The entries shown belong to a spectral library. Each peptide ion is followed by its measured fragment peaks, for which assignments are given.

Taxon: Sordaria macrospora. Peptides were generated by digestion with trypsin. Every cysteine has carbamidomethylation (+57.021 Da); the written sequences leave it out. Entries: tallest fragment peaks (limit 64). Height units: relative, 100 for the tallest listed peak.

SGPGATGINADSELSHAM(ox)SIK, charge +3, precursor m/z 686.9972
143.117 10
147.113 37 y1
155.081 63 internal GP
172.108 33
186.088 10 internal NA
196.449 26
212.103 20 internal GPG
224.103 14 b3-H2O
226.118 37 internal PGA
255.145 15
281.124 38 b4-H2O
283.140 12 internal GPGA
299.135 27 b4
301.114 11 internal NAD
301.814 50
309.155 17
325.150 12
327.164 10 internal PGAT
342.176 10 a5
347.229 11 y3
352.157 50 b5-H2O
370.172 36 b5
384.187 13 internal PGATG
435.198 11
494.263 17 y4
497.270 11 internal PGATGI
501.304 10 y5-CH4SO
565.300 37 y5
611.980 9
617.972 8
627.305 12
633.310 41
639.312 76
653.310 15
678.335 12
701.316 8 y13-NH3 2+
702.355 42 y6
725.391 40 y7-CH4SO
763.383 16
766.875 13
789.396 74 y7
794.876 9 y15 2+
795.386 52
797.365 14
813.907 26
838.473 12 y8-CH4SO
845.406 17 y16 2+
845.907 63
881.428 23
900.418 9 y18-H2O 2+
900.930 22 y18-NH3 2+
902.475 47 y8
909.934 42
967.528 8
1032.522 11
1054.558 10
1118.537 89 y10
1132.490 10
1169.571 17 y11-CH4SO
1233.564 23 y11
1234.588 39
1304.600 28 y12
1354.655 14 y13-CH4SO
1418.634 100 y13
Confidence: near certain

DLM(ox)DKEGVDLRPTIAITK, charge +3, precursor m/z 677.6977
147.105 13
201.123 24 a2
229.118 10 b2
230.149 9 y2-H2O
248.160 37 y2
253.166 3
263.069 5 internal M(ox)D
277.153 4
312.154 3 b3-CH4SO
361.245 3 y3
376.153 7 b3
491.182 3 b4
506.829 100 y9 2+
529.260 4
580.324 4
601.659 9 y16 3+
618.021 5
639.354 11 y17 3+
642.385 10 y12 2+
644.284 2
650.359 3
652.414 9
656.363 34 p-CH4SO 3+
684.320 4 b6-CH4SO
706.909 12 y13 2+
721.864 4
727.323 3
737.501 3
743.466 8 y7
743.864 4 b13 2+
746.390 4
748.317 5 b6
765.496 13
770.957 11 y14 2+
778.393 4
778.883 4
786.407 3
791.325 4
800.397 7 b14 2+
803.923 10
821.922 2
826.912 3 b15-H2O 2+
827.436 5
828.470 16 y15 2+
828.958 3
835.923 21 b15 2+
860.474 5
866.547 6
869.985 9 y16-CH4SO 2+
901.988 12 y16 2+
904.411 4 b8
923.535 3
955.436 13 b9-CH4SO
994.640 4 y9-H2O
1012.647 3 y9
1019.434 27 b9
1036.611 3
1052.570 3
1137.657 3
1165.649 4
1295.679 4
1408.757 4
1783.928 17 b16
2012.075 12
Confidence: near certain

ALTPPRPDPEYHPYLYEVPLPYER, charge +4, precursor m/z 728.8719
211.144 8 internal PL
233.128 5 internal PY-CO
261.123 7 internal PY
272.176 2
286.176 3 b3
374.208 6 internal PYL
390.164 2 internal PEY
467.224 3 y3
545.265 2
547.249 6 y4-NH3
563.292 4 internal PPRPD
564.277 92 y4
664.341 4
666.312 8 internal PYLYE
677.365 8 y5
765.379 2 internal PYLYEV
769.884 3 y12 2+
774.414 100 y6
848.461 23 b8
873.478 4 y7
874.944 2
876.774 4
900.446 4
910.449 4
921.472 3
941.979 2
978.467 2
1002.525 4 y8
1033.498 2
1071.018 2
1074.552 6 b10
1089.506 6
1165.581 5 y9
1166.605 2 b20-NH3 2+
1190.561 5
1192.529 9
1237.623 8 b11
1278.675 3 y10
1291.611 3
1349.627 3
1356.674 2 b12-H2O
1374.679 33 b12
1450.679 2
1462.713 3
1471.726 4 b13
1538.792 9 y12
1563.764 5
1606.799 9 a14
1625.778 4
1634.800 17 b14
1719.876 7 a15
1726.820 6
1729.866 4 b15-H2O
1747.877 28 b15
1754.816 13
1837.866 3
1853.896 5
1855.870 14
1910.930 20 b16
2011.994 7 a17
2021.977 11 b17-H2O
2039.978 88 b17
2111.048 5 a18
2139.053 21 b18
Confidence: near certain

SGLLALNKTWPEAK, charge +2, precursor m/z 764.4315
120.081 10
129.103 20 y1-H2O
130.087 9 y1-NH3
147.113 19 y1
157.134 5 internal LA-CO
159.092 5 imm W
185.129 6 internal LA
191.118 4
200.139 8 y2-H2O
213.123 10
218.150 53 y2
227.103 12 internal PE
243.146 6 internal NK
258.145 91 b3
284.163 6
298.140 14 internal PEA
301.190 5
329.182 22 y3-H2O
343.234 11 a4
347.176 5
353.220 7 b4-H2O
371.229 22 b4
397.244 9
414.270 21 a5
418.211 6
424.257 10 b5-H2O
426.236 6 y4-H2O
442.266 35 b5
444.245 100 y4
510.330 6
527.363 5
530.274 4 internal NKTW
555.350 10 b6
579.321 15 y10 2+
612.320 5 y5-H2O
625.351 5
630.325 26 y5
635.862 18 y11 2+
643.359 5
696.384 8
714.393 12
731.375 31 y6
755.924 5 p-NH3 2+
778.385 19
807.407 10
827.458 7
859.471 24 y7
862.520 5
880.526 8 b9-H2O
898.536 20 b9
940.477 9
956.489 5 y8-NH3
973.510 59 y8
1011.537 6
1056.621 7 a10
1066.604 16 b10-H2O
1068.592 5 y9-H2O
1069.573 6 y9-NH3
1084.615 16 b10
1086.593 69 y9
1140.601 5 y10-NH3
1157.634 75 y10
1270.717 19 y11
1310.727 8
Confidence: near certain